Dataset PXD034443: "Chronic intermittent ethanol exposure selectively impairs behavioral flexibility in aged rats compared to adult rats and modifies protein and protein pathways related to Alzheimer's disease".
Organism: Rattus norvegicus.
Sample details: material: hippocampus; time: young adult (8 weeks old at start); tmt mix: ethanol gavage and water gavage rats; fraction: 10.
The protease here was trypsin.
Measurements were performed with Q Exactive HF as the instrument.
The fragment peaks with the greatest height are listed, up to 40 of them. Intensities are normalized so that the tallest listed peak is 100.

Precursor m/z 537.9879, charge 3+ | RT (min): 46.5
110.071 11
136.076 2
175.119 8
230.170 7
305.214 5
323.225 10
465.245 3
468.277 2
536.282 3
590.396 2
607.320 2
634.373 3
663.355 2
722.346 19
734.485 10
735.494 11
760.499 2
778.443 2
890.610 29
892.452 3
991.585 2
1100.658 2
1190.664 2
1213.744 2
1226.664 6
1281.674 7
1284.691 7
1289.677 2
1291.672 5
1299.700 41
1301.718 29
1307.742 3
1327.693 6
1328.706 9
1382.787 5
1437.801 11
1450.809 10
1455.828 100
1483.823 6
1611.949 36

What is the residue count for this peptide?
9 residues long.

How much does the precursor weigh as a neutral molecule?
From (m/z − 1.00728) × 3 we get 1610.942 Da.

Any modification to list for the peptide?
Yes, the peptide is modified: a TMTpro tag on the N-terminus, carbamidomethylation on C1 and a TMTpro tag on K8.

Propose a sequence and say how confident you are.
[+304.2071]-C[+57.0215]AADLGLK[+304.2071]R
Conf.: high

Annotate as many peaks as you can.
175.119 is y1; 890.610 is y5; 465.245 is b1; 536.282 is b2; 607.320 is b3; 722.346 is b4; 892.452 is b6; 590.396 is y2-NH3; 760.499 is y4-NH3; 1611.949 is precursor; 305.214 is tag ion

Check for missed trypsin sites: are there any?
1 in total, after K8.

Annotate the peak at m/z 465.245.
The peak at m/z 465.245 is the ion b1, which here means the first residue (C), charge 1+.

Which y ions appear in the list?
y1 and y5.

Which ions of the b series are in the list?
b1, b2, b3, b4 and b6.